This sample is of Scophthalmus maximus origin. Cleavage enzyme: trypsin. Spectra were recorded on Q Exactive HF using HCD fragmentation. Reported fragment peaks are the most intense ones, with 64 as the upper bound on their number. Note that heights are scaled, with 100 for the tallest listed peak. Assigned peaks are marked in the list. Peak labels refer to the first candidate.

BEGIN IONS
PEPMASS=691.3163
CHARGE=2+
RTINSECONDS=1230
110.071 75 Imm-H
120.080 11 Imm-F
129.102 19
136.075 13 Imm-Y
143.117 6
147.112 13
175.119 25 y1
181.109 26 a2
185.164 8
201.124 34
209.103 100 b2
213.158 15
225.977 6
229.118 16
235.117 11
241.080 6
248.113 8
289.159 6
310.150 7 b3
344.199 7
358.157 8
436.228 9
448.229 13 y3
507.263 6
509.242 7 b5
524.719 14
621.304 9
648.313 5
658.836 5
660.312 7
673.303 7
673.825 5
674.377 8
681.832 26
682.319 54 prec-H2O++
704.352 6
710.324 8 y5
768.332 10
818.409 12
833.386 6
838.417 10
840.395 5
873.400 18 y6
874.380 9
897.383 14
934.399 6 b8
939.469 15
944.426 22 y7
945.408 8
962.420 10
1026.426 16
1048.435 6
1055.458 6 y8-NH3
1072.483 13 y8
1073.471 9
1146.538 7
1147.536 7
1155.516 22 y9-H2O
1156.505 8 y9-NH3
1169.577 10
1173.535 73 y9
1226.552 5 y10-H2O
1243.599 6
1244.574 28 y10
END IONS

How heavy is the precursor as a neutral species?
1380.618 Da. Working: subtract the proton mass 1.00728 from the m/z, then multiply by 2.

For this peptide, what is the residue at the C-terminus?
Arginine (R)

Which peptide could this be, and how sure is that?
HATQAYFDC(+57.02)LR (confidence 0.99)
Likely interfering peptide: DLEEEM(+15.99)NAFNR, 2+, precursor 692.29. Ions: 229.118: b2; 289.159: y2; 358.157: b3; 436.228: y3; 507.263: y4; 621.304: y5; 897.383: y7; 1026.426: y8